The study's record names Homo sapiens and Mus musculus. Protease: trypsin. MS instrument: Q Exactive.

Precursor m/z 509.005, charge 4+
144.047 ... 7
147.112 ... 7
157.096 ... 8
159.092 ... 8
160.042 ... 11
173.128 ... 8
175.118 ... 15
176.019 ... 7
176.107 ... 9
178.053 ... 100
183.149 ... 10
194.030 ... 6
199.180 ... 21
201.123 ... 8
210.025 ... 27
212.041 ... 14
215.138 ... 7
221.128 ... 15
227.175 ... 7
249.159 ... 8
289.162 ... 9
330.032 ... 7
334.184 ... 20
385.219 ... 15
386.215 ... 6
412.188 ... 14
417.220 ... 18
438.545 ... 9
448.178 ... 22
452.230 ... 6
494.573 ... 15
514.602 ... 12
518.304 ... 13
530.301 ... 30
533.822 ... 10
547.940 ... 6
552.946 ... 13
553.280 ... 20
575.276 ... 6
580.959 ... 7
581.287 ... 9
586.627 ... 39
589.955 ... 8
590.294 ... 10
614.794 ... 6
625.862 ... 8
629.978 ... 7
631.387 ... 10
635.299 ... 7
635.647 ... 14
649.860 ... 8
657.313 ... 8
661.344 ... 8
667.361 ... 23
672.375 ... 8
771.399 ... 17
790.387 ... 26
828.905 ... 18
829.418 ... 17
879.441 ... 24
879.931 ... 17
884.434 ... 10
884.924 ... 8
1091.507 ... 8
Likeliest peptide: GAFTDNERIFSQHLQNR [confident]
Modified residues: none
Elemental formula: C87H133N29O28
Monoisotopic mass: 2031.9875 Da
Share of listed intensity explained: 32%
Cleavages seen: 10 of 16
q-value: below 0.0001
Protein's organism: Homo sapiens
Measured neutral mass: 2031.991 Da
Stretches of unproven order: G1-A2, N6-E7, R8-Q12
Explained peaks:
586.627  y14³⁺
530.301  y4
879.441  y14²⁺
667.361  y5
553.280  y13³⁺ iso1
334.184  y5²⁺
828.905  y13²⁺
417.220  y3
771.399  y12²⁺
175.118  y1
635.647  y15³⁺
552.946  y13³⁺
514.602  y12³⁺
289.162  y2
649.860  y10²⁺